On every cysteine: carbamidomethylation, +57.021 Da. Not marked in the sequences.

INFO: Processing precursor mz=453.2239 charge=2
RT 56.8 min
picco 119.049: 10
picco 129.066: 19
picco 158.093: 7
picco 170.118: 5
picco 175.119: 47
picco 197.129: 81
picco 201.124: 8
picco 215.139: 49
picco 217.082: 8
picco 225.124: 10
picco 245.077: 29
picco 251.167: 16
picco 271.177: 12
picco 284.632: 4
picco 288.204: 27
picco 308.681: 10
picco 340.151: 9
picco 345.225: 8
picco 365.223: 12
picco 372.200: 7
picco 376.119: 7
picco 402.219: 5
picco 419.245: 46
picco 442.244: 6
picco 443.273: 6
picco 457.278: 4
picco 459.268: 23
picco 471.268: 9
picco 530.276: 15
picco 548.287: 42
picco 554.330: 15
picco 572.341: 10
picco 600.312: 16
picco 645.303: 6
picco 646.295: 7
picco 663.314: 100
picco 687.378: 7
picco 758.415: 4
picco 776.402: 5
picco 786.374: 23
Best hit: EIDEMLR
Match probability: 99%
Modified residues: none; Formula: C37H64N10O14S; Precursor mass error: +0.9 ppm; Intensity explained: 58%; Bonds covered: 6 of 6; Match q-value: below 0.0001; Measured neutral mass: 904.433 Da
Peak labels: 175.12 = y1 +R; 288.20 = y2 +L; 419.25 = y3 +M; 548.29 = y4 +E; 663.31 = y5 +D; 776.40 = y6 +I; 158.09 = y1-NH3; 271.18 = y2-NH3; 402.22 = y3-NH3; 530.28 = y4-H2O; 645.30 = y5-H2O; 225.12 = b2-H2O; 340.15 = b3-H2O; 215.14 = a2; 217.08 = internal DE-CO; 245.08 = internal DE; 376.12 = internal DEM

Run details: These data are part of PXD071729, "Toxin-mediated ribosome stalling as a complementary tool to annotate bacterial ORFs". Sample: Mycobacterium tuberculosis H37Rv. The study uses induction of the ribosome-stalling toxin VapC4 in Mycobacterium tuberculosis to find newly synthesized proteins and help annotate open reading frames. A vapC4 expression plasmid was induced (or not) with anhydrotetracycline in a parental strain and a vapBC4 deletion strain, and nascent proteins were labelled and enriched. Protein cleavage by trypsin. MS/MS acquired on Orbitrap Eclipse.